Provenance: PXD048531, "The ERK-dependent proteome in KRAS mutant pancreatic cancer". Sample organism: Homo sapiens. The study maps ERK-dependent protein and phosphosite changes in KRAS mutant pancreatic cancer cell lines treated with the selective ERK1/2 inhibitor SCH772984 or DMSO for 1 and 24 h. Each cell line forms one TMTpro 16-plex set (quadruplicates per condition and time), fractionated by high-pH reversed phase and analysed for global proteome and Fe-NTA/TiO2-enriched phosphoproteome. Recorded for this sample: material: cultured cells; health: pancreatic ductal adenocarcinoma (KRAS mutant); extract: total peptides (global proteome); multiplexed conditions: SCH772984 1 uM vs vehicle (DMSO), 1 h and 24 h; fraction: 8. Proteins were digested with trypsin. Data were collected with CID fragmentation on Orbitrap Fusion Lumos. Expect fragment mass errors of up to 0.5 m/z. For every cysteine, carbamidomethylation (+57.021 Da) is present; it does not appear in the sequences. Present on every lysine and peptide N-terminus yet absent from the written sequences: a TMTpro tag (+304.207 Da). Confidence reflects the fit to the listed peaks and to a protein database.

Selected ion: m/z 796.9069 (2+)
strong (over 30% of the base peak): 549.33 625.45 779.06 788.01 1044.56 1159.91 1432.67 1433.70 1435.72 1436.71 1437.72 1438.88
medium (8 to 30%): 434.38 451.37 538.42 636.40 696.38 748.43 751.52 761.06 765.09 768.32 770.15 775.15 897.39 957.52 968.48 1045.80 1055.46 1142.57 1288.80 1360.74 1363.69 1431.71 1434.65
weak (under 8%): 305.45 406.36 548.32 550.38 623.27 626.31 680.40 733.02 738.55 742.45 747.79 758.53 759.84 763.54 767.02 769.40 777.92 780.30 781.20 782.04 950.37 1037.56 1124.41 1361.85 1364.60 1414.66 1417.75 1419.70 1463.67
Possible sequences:
1. EDSCTASSK | high
Elemental formula: C52[13C]14H111N13[15N]4O25S | Mass error: -1.0 ppm | Intensity explained: 43% | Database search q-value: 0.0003 | Residues whose order the peaks leave open: E1-D2, C4-T5
Peak annotations: 406.36 (a1); 434.38 (b1 or y1-NH3); 451.37 (y1); 538.42 (y2); 549.33 (b2); 550.38 (b2 iso1); 625.45 (y3); 626.31 (y3 iso1); 636.40 (b3); 696.38 (y4); 788.01 (precursor-H2O++); 897.39 (b5); 950.37 (b6-H2O); 957.52 (y6); 968.48 (b6); 1037.56 (b7-H2O); 1044.56 (y7); 1055.46 (b7); 1124.41 (b8-H2O); 1142.57 (b8)